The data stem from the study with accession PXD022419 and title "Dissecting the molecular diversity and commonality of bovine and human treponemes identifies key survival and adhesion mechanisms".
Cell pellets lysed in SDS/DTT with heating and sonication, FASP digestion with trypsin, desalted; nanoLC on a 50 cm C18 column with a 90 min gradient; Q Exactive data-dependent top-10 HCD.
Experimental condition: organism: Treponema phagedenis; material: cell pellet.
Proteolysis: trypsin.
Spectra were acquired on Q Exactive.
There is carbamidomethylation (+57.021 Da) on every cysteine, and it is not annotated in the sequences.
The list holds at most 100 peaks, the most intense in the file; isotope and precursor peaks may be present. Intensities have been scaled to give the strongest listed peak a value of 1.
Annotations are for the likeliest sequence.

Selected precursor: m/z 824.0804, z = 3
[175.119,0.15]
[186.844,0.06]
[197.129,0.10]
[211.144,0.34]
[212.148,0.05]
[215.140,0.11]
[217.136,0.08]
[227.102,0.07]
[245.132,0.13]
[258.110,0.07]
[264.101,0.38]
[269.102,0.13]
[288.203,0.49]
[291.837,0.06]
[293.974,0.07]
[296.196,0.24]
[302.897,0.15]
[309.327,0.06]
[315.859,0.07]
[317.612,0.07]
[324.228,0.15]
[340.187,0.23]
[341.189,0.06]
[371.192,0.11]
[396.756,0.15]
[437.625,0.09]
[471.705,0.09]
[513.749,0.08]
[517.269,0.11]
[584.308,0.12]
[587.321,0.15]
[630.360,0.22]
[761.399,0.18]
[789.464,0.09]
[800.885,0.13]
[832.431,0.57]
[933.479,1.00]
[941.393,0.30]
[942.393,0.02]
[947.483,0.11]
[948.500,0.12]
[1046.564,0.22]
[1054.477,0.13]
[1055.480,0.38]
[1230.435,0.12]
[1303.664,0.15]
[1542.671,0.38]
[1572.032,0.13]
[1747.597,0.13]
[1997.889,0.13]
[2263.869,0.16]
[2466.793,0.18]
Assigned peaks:
* 175.119 = y1 +R
* 288.203 = y2 +L
* 517.269 = y4 +ND
* 630.360 = y5 +L
* 761.399 = y6 +M
* 832.431 = y7 +A
* 933.479 = y8 +T
* 1046.564 = y9 +L
* 1303.664 = y11 +EQ
* 258.110 = b2 +EQ
* 941.393 = b8
* 1054.477 = b9 +L
* 371.192 = int EQL
* 942.393 = b8 13C
Possible sequences:
1. EQHTSTEQLIEQLTAMLNDLR (near certain, 99%)
Modified residues: none
Precursor mass error: +1.0 ppm
Intensity explained: 41%
Bond coverage: 12 of 20
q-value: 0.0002
Measured neutral mass: 2469.219 Da
Stretches of unproven order: E1-Q2, H3-Q8, E11-Q12, N18-D19